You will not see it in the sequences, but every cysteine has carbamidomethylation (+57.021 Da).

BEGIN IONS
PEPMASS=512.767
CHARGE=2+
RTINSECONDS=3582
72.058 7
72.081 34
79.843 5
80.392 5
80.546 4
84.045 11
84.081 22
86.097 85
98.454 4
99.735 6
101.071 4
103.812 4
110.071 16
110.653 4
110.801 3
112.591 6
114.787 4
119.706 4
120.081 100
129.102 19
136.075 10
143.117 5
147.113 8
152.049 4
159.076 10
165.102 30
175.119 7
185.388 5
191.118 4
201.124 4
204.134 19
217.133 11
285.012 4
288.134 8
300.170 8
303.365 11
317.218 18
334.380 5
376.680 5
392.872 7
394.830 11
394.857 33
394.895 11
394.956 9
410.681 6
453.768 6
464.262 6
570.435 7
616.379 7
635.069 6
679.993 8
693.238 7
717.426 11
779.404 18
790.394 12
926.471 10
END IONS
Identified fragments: {"147.11": "y1 +K", "204.13": "y2 +G", "317.22": "y3 +L", "616.38": "y5 +WL", "717.43": "y6 +T", "129.10": "y1-H2O", "84.08": "imm K-NH3", "86.10": "imm L/I", "120.08": "imm F"}
Possible identities:
* FCTWLLGK, 99%
PTMs: only the fixed ones | Molecular formula: C49H73N11O11S | Calculated mass: 1023.5212 Da | Explained intensity: 41% | Protein: Asparagine--tRNA ligase, cytoplasmic (G4LWW1) | Protein's organism: Schistosoma mansoni | Neutral mass: 1023.519 Da

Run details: Sample species: Schistosoma mansoni. Sample conditions: material: esophageal fragment of adult worm; time: adult, 45 days after mouse infection. For digestion, trypsin was used. Data were collected on Q Exactive HF.